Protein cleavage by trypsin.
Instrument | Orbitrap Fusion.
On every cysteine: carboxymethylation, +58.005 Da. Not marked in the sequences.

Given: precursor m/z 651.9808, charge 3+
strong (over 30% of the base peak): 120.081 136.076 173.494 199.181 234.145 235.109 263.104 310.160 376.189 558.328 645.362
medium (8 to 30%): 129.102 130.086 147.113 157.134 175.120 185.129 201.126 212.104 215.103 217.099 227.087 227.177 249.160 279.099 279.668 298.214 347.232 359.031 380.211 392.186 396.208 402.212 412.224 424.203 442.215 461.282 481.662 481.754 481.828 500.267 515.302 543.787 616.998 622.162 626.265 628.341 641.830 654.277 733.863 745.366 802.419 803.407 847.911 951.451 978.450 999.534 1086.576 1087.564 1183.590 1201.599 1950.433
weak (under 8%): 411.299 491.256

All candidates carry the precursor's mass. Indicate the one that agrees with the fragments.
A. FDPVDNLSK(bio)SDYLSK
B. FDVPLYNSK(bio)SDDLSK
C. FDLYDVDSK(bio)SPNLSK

C, sequence FDLYDVDSK(bio)SPNLSK. Matched b and y ion counts: 4 for A, 4 for B and 14 for C.

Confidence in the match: 90%
Marked peaks:
  147.113 y1
  234.145 y2
  347.232 y3
  461.282 y4
  558.328 y5
  279.668 y5 2+
  645.362 y6
  999.534 y7
  500.267 y7 2+
  1086.576 y8
  543.787 y8 2+
  1201.599 y9
  263.104 b2
  376.189 b3
  654.277 b5
  129.102 y1-H2O
  130.086 y1-NH3
  628.341 y6-NH3
  1183.590 y9-H2O
  641.830 y10-H2O 2+
  235.109 a2
  201.126 int LS
  212.104 int PN
  215.103 int DV
  279.099 int YD
  392.186 int DLY
  412.224 int SPNL
  424.203 int SK(bio)-H2O
  442.215 int SK(bio)
  491.256 int LYDV
  120.081 imm. F
  136.076 imm. Y